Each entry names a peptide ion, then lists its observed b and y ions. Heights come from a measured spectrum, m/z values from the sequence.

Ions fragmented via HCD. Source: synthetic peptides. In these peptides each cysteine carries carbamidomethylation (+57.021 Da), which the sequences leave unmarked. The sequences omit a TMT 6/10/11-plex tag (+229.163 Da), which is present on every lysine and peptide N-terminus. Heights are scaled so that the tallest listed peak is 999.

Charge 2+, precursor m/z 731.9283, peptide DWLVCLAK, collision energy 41
345.1971 999 b1
376.2757 619 y1
447.3128 470 y2
531.2765 699 b2
560.3969 310 y3
644.3605 959 b3
720.4276 589 y4
743.4290 549 b4
819.4960 370 y5
903.4596 310 b5
1016.5436 140 b6

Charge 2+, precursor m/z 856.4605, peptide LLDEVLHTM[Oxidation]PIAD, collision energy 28
343.2543 110 b1
415.2187 689 y4
456.3383 80 b2
525.3133 230 b7++
571.3653 240 b3
575.8371 380 b8++
649.3548 999 b9++
663.3018 50 y6
697.8812 130 b10++
700.4079 120 b4
754.4232 789 b11++
789.9418 569 b12++
799.4763 230 b5
800.3607 80 y7
912.5604 470 b6
1049.6193 220 b7
1150.6670 160 b8
1297.7024 140 b9

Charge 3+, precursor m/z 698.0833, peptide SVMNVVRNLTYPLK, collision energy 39
293.7099 170 y3++
317.2022 310 b1
376.2757 999 y1
416.2707 190 b2
489.3598 210 y2
508.2997 230 b7++
547.3112 150 b3
565.3211 120 b8++
586.4125 969 y3
617.3795 40 y8++
621.8632 80 b9++
661.3541 280 b4
666.9137 40 y9++
672.3870 180 b10++
716.4479 30 y10++
749.4759 220 y4
753.9186 150 b11++
760.4225 310 b5
773.4694 70 y11++
802.4450 40 b12++
838.9896 90 y12++
850.5236 150 y5
858.9871 90 b13++
859.4909 200 b6
888.5238 70 y13++
963.6076 60 y6
1077.6505 50 y7
1716.9668 30 b13

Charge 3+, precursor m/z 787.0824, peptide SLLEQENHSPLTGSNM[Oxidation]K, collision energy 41
317.2022 400 b1
376.2757 380 y1
430.2863 699 b2
523.3112 50 y2
543.3704 839 b3
590.3157 10 y9++
590.8116 140 b8++
634.3276 120 b9++
637.3541 30 y3
672.4130 999 b4
682.8540 40 b10++
724.3861 30 y4
739.3961 20 b11++
800.4716 639 b5
882.4553 70 y6
929.5141 629 b6
995.5393 20 y7
1043.5570 629 b7
1092.5920 50 y8
1179.6241 10 y9
1180.6160 40 b8
1267.6479 20 b9

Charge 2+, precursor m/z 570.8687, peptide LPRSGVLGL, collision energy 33
132.1019 160 y1
189.1234 470 y2
302.2074 240 y3
342.2237 90 b4++
343.2543 999 b1
370.7345 70 b5++
420.2687 180 b6++
476.8107 599 b7++
505.3214 519 b8++
596.4081 40 b3
701.4304 20 y7
740.4617 20 b5
798.4832 819 y8
839.5300 90 b6
952.6141 80 b7
1009.6356 30 b8

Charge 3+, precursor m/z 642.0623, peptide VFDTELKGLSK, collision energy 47
329.2386 999 b1
376.2757 460 y1
463.3078 460 y2
476.3070 250 b2
495.8392 60 y5++
552.3813 70 y6++
576.3918 130 y3
591.3340 739 b3
616.9026 30 y7++
633.4133 519 y4
646.3867 40 b7++
667.4264 50 y8++
674.8975 30 b8++
692.3817 160 b4
798.4741 30 y10++
821.4243 320 b5
934.5083 90 b6
990.6712 30 y5

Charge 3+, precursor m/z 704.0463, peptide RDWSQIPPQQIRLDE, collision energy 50
148.0604 160 y1
193.6393 190 b1++
251.1528 999 b2++
263.0874 80 y2
386.2713 400 b1
387.2112 130 y6++
387.7084 270 b4++
451.7377 579 b5++
501.2982 380 b2
508.2798 180 b6++
532.2725 160 y4
645.3566 160 y5
687.3776 150 b3
773.4152 330 y6
774.4096 480 b4
901.4738 240 y7
902.4682 500 b5
998.5266 350 y8
1095.5793 220 y9

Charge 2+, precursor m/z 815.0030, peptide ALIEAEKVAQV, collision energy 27
246.1448 50 y2
301.2073 230 b1
317.1819 20 y3
414.2914 280 b2
527.3754 260 b3
607.3815 260 b7++
656.4180 190 b4
656.9156 629 b8++
692.4342 639 b9++
727.4551 60 b5
756.4635 999 b10++
773.5082 130 y5
856.4977 120 b6
902.5508 70 y6
973.5880 150 y7
1102.6306 150 y8
1215.7146 90 y9
1312.8241 30 b8
1328.7987 70 y10

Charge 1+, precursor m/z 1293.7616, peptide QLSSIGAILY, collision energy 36
295.1652 20 y2
358.2288 839 b1
471.3128 490 b2
558.3448 619 b3
645.3769 959 b4
758.4610 350 b5
815.4824 999 b6
886.5195 859 b7
999.6036 210 b8
1112.6876 50 b9

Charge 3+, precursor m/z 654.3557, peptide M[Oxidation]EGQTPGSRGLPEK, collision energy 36
301.6892 230 y3++
376.2757 340 y1
377.2056 70 b1
464.7925 60 y6++
505.3183 80 y2
506.2482 70 b2
508.3085 30 y7++
585.3456 519 y9++
595.2953 60 b9++
602.3711 999 y3
623.8060 20 b10++
635.8694 100 y10++
680.3480 30 b11++
699.8987 70 y11++
715.4551 70 y4
728.4095 729 y12++
772.4766 350 y5
792.3759 210 b5
792.9308 470 y13++
1169.6840 60 y9

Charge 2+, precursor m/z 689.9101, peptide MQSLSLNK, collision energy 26
361.2107 999 b1
376.2757 539 y1
489.2693 739 b2
490.3187 589 y2
576.3013 430 b3
603.4027 320 y3
776.4174 470 b5
803.5188 400 y5
889.5015 320 b6
890.5508 729 y6
1003.5444 330 b7
1018.6094 759 y7

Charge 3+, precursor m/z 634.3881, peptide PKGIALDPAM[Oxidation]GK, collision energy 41
290.6700 20 y3++
326.1885 10 y4++
342.7441 30 b2++
371.2548 210 b3++
374.7149 70 y5++
376.2757 180 y1
427.7968 440 b4++
433.2972 480 y2
463.3154 549 b5++
519.8574 140 b6++
577.3709 999 b7++
580.3326 90 y3
625.8973 40 b8++
651.3697 50 y4
661.4158 20 b9++
741.5023 60 b3
748.4225 90 y5
854.5864 60 b4
925.6235 90 b5
1038.7075 20 b6
1153.7345 110 b7

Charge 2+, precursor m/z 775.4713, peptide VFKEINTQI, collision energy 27
260.1605 60 y2
329.2386 170 b1
361.2082 40 y3
475.2511 20 y4
476.3070 40 b2
481.8074 150 b4++
538.3494 200 b5++
595.3709 220 b6++
645.8947 320 b7++
709.9240 999 b8++
833.5649 30 b3
962.6075 30 b4
1074.6356 20 y7
1075.6915 50 b5
1189.7345 50 b6
1221.7041 90 y8
1290.7822 30 b7